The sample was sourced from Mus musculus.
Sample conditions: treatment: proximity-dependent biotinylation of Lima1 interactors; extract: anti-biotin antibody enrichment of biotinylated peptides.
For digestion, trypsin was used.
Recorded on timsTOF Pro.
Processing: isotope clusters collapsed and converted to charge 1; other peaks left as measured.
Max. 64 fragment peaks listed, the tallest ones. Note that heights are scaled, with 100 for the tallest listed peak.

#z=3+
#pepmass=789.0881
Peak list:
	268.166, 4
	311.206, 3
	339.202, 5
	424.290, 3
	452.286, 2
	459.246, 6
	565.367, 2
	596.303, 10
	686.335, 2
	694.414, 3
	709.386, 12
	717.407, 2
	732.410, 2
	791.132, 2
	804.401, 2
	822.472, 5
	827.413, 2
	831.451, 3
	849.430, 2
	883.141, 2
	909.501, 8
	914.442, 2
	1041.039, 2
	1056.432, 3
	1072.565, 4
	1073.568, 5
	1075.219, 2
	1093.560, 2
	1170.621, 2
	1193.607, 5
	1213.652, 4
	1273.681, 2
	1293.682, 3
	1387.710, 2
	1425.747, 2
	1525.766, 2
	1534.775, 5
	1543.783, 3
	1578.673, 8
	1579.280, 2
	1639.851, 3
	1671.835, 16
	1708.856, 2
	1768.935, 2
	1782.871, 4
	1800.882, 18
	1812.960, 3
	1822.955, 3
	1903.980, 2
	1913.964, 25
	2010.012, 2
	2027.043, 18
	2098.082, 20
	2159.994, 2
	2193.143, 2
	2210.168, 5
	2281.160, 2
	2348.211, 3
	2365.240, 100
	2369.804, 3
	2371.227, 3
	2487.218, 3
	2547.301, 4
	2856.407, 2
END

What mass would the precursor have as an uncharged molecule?
Using (m/z − 1.00728) × 3, the mass is 2364.242 Da.

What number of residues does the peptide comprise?
20 amino acid residues.

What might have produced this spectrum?
GPLAILEHFDTVYSILHHFR
How sure: high

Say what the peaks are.
2365.240 precursor | 1913.964 y15 | 2098.082 y17 | 2027.043 y16 | 1800.882 y14 | 1671.835 y13 | 709.386 y5 | 596.303 y4 | 909.501 y7 | 459.246 y3 | 339.202 b4 | 1073.568 y8 isotope | 1534.775 y12 | 822.472 y6 | 1072.565 y8 | 1782.871 y14-H2O | 268.166 b3 | 1543.783 b14 | 311.206 a4 | 424.290 a5 | 1293.682 b12 | 694.414 b7 | 1387.710 y11 | 1525.766 b14-H2O | 565.367 b6 | 2193.143 y18-H2O | 2010.012 y16-NH3 | 1041.039 y17-NH3^2 | 827.413 y13-H2O^2 | 1093.560 b10 | 452.286 b5

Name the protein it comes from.
Condensin complex subunit 1 (Ncapd2, Q8K2Z4), residues 52 to 71.

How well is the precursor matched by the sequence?
Theory gives m/z 789.0866; the error is then +1.9 ppm.